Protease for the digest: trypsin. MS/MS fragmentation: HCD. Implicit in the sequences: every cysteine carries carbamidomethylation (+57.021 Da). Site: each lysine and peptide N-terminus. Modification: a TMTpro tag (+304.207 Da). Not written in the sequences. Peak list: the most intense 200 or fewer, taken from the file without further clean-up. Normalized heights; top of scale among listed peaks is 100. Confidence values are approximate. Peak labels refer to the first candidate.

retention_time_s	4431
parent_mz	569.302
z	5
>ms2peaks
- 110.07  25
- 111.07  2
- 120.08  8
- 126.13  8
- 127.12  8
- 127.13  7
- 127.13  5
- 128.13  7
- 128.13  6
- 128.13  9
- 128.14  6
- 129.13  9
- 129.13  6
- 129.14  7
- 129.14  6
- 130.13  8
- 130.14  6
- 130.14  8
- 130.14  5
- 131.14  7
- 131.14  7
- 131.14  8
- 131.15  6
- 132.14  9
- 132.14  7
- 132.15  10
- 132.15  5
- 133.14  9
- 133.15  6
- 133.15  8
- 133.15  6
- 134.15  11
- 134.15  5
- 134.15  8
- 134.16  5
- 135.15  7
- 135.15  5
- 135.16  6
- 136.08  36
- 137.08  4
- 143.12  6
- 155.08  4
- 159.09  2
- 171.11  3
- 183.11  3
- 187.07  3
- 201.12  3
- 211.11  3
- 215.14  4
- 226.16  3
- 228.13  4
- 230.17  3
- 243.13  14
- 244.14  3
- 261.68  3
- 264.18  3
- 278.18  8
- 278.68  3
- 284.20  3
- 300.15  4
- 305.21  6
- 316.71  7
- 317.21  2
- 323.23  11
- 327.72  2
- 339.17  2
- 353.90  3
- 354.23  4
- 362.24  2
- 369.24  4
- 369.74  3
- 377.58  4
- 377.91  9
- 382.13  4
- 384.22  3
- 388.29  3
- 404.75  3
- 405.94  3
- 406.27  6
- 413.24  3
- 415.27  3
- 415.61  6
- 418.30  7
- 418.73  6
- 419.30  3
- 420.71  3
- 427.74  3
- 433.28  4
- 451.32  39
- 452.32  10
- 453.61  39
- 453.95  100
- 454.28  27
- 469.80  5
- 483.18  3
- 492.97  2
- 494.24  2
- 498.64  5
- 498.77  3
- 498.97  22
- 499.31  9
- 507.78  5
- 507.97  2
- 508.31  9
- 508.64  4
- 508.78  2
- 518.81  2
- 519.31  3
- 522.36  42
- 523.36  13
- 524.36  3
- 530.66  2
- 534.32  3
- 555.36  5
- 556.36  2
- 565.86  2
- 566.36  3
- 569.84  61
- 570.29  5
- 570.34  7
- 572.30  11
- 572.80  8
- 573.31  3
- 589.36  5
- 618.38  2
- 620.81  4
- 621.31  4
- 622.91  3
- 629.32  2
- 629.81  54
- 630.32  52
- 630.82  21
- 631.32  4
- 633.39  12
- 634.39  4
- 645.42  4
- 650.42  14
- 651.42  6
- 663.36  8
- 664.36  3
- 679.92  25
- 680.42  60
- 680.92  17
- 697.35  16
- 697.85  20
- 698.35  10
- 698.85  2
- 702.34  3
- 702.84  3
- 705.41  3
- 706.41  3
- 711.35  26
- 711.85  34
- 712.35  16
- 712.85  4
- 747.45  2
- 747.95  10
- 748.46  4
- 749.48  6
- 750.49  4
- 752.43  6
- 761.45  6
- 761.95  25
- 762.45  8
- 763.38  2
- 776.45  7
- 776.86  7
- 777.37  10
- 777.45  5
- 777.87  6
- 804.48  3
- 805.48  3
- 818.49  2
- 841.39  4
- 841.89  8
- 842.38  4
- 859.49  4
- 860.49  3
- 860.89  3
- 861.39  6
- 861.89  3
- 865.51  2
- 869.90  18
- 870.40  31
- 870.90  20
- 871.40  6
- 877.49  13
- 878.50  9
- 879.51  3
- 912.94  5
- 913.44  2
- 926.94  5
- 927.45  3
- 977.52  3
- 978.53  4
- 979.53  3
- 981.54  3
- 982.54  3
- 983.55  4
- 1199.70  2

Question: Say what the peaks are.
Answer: 110.07 imm. H, 111.07 imm. H 13C, 126.13 tag reporter, 127.12 tag reporter, 127.13 tag reporter, 127.13 tag reporter, 128.13 tag reporter, 128.13 tag reporter, 128.13 tag reporter, 128.14 tag reporter, 129.13 tag reporter, 129.13 tag reporter, 129.14 tag reporter, 129.14 tag reporter, 130.13 tag reporter, 130.14 tag reporter, 130.14 tag reporter, 130.14 tag reporter, 131.14 tag reporter, 131.14 tag reporter, 131.14 tag reporter, 131.15 tag reporter, 132.14 tag reporter, 132.14 tag reporter, 132.15 tag reporter, 132.15 tag reporter, 133.14 tag reporter, 133.15 tag reporter, 133.15 tag reporter, 133.15 tag reporter, 134.15 tag reporter, 134.15 tag reporter, 134.15 tag reporter, 134.16 tag reporter, 135.15 tag reporter, 135.15 tag reporter, 135.16 tag reporter, 136.08 imm. Y, 137.08 imm. Y 13C, 226.16 y1^2+, 261.68 y2^2+, 284.20 int(GIL), 300.15 int(EGI), 305.21 whole tag, 362.24 b1, 382.13 int(HED), 413.24 int(EGIL), 433.28 b2, 451.32 y1, 452.32 y1 13C, 483.18 int(THED), 498.77 b7-18^2+, 507.78 b7^2+, 522.36 y2, 523.36 y2 13C, 524.36 y2 13C2, 534.32 b3, 572.30 b8^2+, 572.80 b8^2+ 13C, 573.31 b8^2+ 13C2, 620.81 b9-18^2+, 621.31 b9-18^2+ 13C, 629.81 b9^2+, 630.32 b9^2+ 13C, 630.82 b9^2+ 13C2, 631.32 b9^2+ 13C3, 633.39 y3-17, 634.39 y3-17 13C, 650.42 y3, 651.42 y3 13C, 663.36 b4, 664.36 b4 13C, 702.34 b10-18^2+, 702.84 b10-18^2+ 13C, 711.35 b10^2+, 711.85 b10^2+ 13C, 712.35 b10^2+ 13C2, 712.85 b10^2+ 13C3, 748.46 a5, 749.48 y4, 750.49 y4 13C, 776.45 b5, 776.86 b11^2+, 777.37 b11^2+ 13C, 777.45 b5 13C, 777.87 b11^2+ 13C2, 841.39 b12^2+, 841.89 b12^2+ 13C, 859.49 b6-18, 860.49 b6-18 13C, 860.89 b13-18^2+, 861.39 b13-18^2+ 13C, 861.89 b13-18^2+ 13C2, 869.90 b13^2+, 870.40 b13^2+ 13C, 870.90 b13^2+ 13C2, 871.40 b13^2+ 13C3, 877.49 b6, 878.50 b6 13C, 879.51 b6 13C2

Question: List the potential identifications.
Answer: GATELTHEDYMEGILEVQAK
P(correct): 99%